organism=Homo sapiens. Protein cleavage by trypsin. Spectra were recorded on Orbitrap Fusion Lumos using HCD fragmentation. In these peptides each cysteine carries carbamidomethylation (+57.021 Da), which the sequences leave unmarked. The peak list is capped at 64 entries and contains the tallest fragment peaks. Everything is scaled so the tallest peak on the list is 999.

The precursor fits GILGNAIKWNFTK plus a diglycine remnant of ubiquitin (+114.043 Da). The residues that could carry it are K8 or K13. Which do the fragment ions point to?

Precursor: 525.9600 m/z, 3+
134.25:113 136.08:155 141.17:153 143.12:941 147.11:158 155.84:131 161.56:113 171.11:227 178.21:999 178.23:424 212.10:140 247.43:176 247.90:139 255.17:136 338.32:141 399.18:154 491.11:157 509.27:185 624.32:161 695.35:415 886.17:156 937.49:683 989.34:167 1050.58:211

Compatible with y(1) at 147.11 and y(5) at 695.35: K8. Not compatible: K13. The peptide is GILGNAIK(gg)WNFTK; the site is K8.

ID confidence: firm
What each peak is: 147.11 (y(1)), 509.27 (y(4)), 695.35 (y(5)), 937.49 (y(6)), 1050.58 (y(7)), 171.11 (b(2)), 143.12 (a(2))